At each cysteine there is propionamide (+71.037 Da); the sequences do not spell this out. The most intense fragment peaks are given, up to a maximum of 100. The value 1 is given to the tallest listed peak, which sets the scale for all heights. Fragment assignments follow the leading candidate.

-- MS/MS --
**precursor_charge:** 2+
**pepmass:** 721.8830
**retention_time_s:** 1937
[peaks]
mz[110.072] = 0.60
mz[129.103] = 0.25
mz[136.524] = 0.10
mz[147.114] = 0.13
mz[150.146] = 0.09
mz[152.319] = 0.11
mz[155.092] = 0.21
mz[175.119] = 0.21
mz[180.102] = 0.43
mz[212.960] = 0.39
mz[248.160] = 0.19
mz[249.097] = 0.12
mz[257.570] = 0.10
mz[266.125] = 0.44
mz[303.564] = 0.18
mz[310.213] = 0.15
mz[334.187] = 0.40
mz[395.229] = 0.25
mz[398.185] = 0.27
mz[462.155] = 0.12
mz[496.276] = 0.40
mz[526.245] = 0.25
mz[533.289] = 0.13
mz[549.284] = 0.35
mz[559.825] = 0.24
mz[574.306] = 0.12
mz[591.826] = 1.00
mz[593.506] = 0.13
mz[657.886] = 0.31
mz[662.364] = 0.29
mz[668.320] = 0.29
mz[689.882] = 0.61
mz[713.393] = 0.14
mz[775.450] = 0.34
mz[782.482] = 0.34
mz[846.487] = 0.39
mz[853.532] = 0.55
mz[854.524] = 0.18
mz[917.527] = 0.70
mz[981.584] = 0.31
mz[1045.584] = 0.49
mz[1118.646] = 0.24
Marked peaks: {"imm. H": 110.072, "y(1)": 175.119, "int. HQ": 266.125, "b(3)-CH4SO": 334.187, "b(3)": 398.185, "b(4)": 526.245, "y(5)": 549.284, "y(11)-CH4SO++": 559.825, "y(11)++": 591.826, "y(6)": 662.364, "b(6)": 668.320, "prec-CH4SO++": 689.882, "y(7)": 775.450, "y(8)": 846.487, "y(9)-CH4SO": 853.532, "y(9)": 917.527, "y(10)-CH4SO": 981.584, "y(10)": 1045.584, "y(11)-CH4SO": 1118.646}
Top candidate: LM(+15.99)HQAALLGGM(+15.99)IR (high, 99%)
Modifications: oxidation on M2 and oxidation on M11
Elemental formula: C61H107N19O17S2
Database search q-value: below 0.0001
Source protein: Thioredoxin reductase 2, mitochondrial (TXNRD2, Q9N2I8)
Residues: 84-96

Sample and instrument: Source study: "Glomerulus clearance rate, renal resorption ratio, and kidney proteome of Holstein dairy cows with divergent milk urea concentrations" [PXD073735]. This sample is of Bos taurus origin. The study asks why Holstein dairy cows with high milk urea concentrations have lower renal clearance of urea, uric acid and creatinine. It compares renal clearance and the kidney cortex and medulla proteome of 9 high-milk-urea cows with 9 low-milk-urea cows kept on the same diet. Sample details: strain: German Holstein; material: kidney cortex and medulla; medium: total mixed ration, 15% crude protein. Enzyme: trypsin. Instrument | Q Exactive HF.